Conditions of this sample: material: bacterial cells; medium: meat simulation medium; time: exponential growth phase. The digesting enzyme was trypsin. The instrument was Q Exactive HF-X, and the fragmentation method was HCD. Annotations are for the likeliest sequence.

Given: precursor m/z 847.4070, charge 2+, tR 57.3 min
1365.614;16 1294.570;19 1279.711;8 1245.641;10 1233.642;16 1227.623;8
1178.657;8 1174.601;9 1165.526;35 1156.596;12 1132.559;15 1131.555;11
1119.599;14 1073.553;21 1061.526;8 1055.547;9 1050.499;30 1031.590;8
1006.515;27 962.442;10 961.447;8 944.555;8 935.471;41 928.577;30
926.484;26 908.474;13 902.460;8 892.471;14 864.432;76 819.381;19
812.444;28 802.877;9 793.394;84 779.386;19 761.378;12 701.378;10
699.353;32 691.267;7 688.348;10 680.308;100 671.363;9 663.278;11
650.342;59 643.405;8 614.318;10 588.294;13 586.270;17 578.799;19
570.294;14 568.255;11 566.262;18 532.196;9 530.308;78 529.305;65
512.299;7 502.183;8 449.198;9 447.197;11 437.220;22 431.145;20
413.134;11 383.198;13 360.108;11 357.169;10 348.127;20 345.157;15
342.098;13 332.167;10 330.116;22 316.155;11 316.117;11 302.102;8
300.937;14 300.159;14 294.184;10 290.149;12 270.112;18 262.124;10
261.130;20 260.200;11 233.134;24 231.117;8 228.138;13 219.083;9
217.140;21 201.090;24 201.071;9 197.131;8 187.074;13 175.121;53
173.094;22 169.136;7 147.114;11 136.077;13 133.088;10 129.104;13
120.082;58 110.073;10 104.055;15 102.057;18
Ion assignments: a1 at 102.06; imm. H at 110.07; imm. F at 120.08; imm. Y at 136.08; b2 at 187.07; y3-H2O at 302.10; int. AED at 316.12; int. EDD-H2O at 342.10; int. EDD at 360.11; y4-H2O at 431.15; y5-H2O at 502.18; b5-H2O at 568.26; b10-H2O²⁺ at 578.80; b5 at 586.27; b11-H2O²⁺ at 614.32; a6 at 671.36; b6 at 699.35; b14²⁺ at 802.88; b7 at 812.44; b8-H2O at 908.47; b8 at 926.48; b9-H2O at 1055.55; b9 at 1073.55; b10-H2O at 1156.60; b10 at 1174.60; b11-H2O at 1227.62; b11 at 1245.64
Shortlist:
1. EGVYHIINFTAEDDA: probable
Modifications: none
Monoisotopic mass: 1692.7631 Da
Mass error: +21.4 ppm
Share of listed intensity explained: 23%
Cleavage: one end was not made by the enzyme